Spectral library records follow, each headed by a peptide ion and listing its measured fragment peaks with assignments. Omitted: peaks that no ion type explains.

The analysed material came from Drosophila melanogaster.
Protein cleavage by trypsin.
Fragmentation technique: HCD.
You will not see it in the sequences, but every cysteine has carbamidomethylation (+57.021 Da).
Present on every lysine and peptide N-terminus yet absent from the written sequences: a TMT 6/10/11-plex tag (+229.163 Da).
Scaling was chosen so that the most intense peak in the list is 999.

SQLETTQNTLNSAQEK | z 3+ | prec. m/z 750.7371
687.3890:999 [b4]
376.2766:656 [y1]
788.4373:569 [b5]
505.3197:538 [y2]
230.1706:526 [whole tag]
558.3464:522 [b3]
633.3786:509 [y3]
905.4913:463 [y6]
445.2620:457 [b2]
889.4839:395 [b6]
791.4484:354 [y5]
704.4158:345 [y4]
1017.5444:258 [b7]
871.4768:241 [b6-H2O]
770.4268:189 [b5-H2O]
616.3510:187 [y3-NH3]
216.0983:177 [NT internal]
888.4639:144 [y6-NH3]
1131.5875:140 [b8]
659.3939:130 [a4]
530.3512:126 [a3]
198.0877:123 [NT-H2O internal]
230.1141:121 [TQ internal]
202.0827:118 [NS internal]
317.2033:104 [b1]
760.4422:99 [a5]
999.5323:88 [b7-H2O]
861.4899:79 [a6]
243.1094:74 [QN internal]
Confidence: confident, 99%

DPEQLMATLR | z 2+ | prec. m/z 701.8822
345.1963:999 [b1]
355.1613:967 [PEQ internal]
1058.5662:912 [y9]
699.3517:783 [b4]
230.1705:767 [whole tag]
175.1189:759 [y1]
832.4731:305 [y7]
468.2459:293 [PEQL internal]
158.0924:286 [y1-NH3]
104.0533:276 [immonium M]
571.2928:254 [b3]
812.4349:230 [b5]
599.2851:229 [PEQLM internal]
961.5181:170 [y8]
543.2990:163 [a3]
Confidence: confident, 99%

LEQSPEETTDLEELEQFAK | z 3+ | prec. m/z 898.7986
230.1705:999 [whole tag]
687.3878:867 [b4]
376.2757:739 [y1]
447.3129:712 [y2]
600.3556:461 [b3]
659.3947:298 [a4]
472.2967:298 [b2]
102.0555:284 [immonium E]
594.3822:283 [y3]
356.1452:266 [PEE internal]
722.4399:263 [y4]
120.0812:241 [immonium F]
1042.5245:224 [b7]
343.2541:191 [b1]
913.4843:185 [b6]
101.0715:167 [immonium Q]
Confidence: confident, 99%

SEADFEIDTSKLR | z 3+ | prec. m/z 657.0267
632.3110:999 [b4]
230.1705:705 [whole tag]
120.0811:619 [immonium F]
417.2752:612 [y5^2]
175.1194:562 [y1]
908.4225:317 [b6]
779.3799:271 [b5]
446.2462:212 [b2]
669.8885:199 [y9^2+i]
1137.5375:167 [b8+i]
1136.5328:164 [b8]
948.5707:152 [y6]
833.5430:138 [y5]
669.3871:132 [y9^2]
531.3309:124 [y7^2]
517.2841:120 [b3]
317.2023:108 [b1]
931.5443:105 [y6-NH3]
217.0822:85 [DT internal]
880.4274:83 [a6]
158.0928:83 [y1-NH3]
1061.6560:74 [y7]
418.2512:72 [a2]
Confidence: confident, 99%

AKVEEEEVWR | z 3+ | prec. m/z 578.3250
230.1703:999 [whole tag]
175.1193:695 [y1]
637.3571:400 [b7^2]
159.0919:304 [immonium W]
572.8362:207 [b6^2]
158.0927:198 [y1-NH3]
112.0872:137 [immonium R-NH3]
718.3528:98 [y5]
301.2074:97 [b1]
460.2685:95 [y3]
508.3134:84 [b5^2]
Confidence: confident, 99%